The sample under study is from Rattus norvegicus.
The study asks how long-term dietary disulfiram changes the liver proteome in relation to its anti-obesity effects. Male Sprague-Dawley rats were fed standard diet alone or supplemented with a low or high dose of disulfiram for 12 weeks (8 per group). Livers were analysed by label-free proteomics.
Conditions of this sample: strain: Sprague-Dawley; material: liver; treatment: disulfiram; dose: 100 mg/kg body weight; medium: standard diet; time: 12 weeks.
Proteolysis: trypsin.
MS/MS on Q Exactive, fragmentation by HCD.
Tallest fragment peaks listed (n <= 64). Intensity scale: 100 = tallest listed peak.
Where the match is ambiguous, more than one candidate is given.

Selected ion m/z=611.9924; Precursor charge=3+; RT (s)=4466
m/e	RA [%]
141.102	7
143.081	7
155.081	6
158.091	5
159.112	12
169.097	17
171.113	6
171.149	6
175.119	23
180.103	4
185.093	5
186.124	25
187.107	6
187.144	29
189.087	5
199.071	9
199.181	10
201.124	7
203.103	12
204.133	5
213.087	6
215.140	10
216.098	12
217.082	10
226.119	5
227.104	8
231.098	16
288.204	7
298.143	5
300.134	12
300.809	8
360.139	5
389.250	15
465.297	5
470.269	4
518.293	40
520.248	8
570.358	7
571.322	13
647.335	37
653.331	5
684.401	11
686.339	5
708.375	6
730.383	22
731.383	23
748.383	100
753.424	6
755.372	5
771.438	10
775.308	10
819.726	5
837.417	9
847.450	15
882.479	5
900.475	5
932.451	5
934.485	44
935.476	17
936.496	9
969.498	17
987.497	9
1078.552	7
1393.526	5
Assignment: TLK[+57.0215]GLNSESVTEETLR, probability 65%
Neutral mass: 1832.955 Da
Explained peaks: 158.09: y1-NH3+, 159.11: int SV-CO, 169.10: int SV-H2O, 171.11: int GL, 175.12: y1+, 186.12: y3-H2O++, 187.11: int SV, 187.14: a2+, 189.09: int SE-CO, 199.07: int SE-H2O, 201.12: int VT, 203.10: int TE-CO, 213.09: int TE-H2O, 215.14: b2+, 217.08: int SE, 231.10: int TE, 288.20: y2+, 360.14: int TEE, 389.25: y3+, 470.27: int K[+57.0215]GLN, 518.29: y4+, 570.36: b5+, 647.34: y5+, 684.40: b6+, 730.38: y6-H2O+, 748.38: y6+, 753.42: b7-H2O+, 771.44: b7+, 847.45: y7+, 882.48: b8-H2O+, 900.48: b8+, 934.49: y8+, 969.50: b9-H2O+, 987.50: b9+